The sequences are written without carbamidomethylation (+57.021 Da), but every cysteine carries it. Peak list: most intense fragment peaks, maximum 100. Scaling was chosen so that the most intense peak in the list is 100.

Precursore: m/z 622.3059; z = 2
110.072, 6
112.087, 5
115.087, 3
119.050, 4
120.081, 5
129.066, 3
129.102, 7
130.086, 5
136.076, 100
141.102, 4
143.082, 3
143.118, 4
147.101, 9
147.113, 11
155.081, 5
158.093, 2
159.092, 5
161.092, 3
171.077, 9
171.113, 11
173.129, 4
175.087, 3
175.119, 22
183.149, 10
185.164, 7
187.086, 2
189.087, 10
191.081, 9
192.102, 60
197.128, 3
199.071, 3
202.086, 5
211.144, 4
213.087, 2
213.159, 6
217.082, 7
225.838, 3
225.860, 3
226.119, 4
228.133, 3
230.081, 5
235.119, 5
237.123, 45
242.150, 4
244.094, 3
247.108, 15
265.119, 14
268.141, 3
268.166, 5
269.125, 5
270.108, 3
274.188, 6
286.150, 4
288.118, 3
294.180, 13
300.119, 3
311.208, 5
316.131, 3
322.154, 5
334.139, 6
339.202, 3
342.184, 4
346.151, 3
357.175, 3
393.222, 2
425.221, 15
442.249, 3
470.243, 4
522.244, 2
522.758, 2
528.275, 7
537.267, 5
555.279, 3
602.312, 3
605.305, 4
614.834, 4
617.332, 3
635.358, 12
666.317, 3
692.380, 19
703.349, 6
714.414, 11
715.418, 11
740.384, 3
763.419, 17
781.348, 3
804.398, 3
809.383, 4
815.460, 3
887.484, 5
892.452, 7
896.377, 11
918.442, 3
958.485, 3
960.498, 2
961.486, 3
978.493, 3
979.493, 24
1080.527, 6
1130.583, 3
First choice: YTSEAGPIMFK [secure]
PTMs: none; Elemental formula: C57H86N12O17S; Calculated mass: 1242.5955 Da; Precursor error: +1.4 ppm; Bond coverage: 9 of 10; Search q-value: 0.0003; Observed mass: 1242.597 Da
Matched peaks: 120.081 = imm. F; 129.066 = AG internal; 129.102 = y1-H2O; 130.086 = y1-NH3; 136.076 = imm. Y; 147.113 = y1; 155.081 = GP internal; 161.092 = TS-CO internal; 171.077 = TS-H2O internal; 183.149 = PI-CO internal; 189.087 = TS internal; 199.071 = SE-H2O internal; 211.144 = PI internal; 217.082 = SE internal; 226.119 = AGP internal; 237.123 = a2; 247.108 = b2-H2O; 265.119 = b2; 268.166 = GPI internal; 270.108 = SEA-H2O internal; 288.118 = SEA internal; 294.180 = y2; 334.139 = b3-H2O; 339.202 = AGPI internal; 342.184 = PIM internal; 425.221 = y3; 635.358 = y5; 692.380 = y6; 763.419 = y7; 892.452 = y8; 961.486 = y9-H2O; 979.493 = y9; 1080.527 = y10

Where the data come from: The origin of the sample is Chlamydomonas reinhardtii. Conditions of this sample: strain: 21gr (CC-1690, mt+); genotype: wild type; material: cilia. Digestion protease: trypsin. MS instrument: Q Exactive HF | fragmentation: HCD.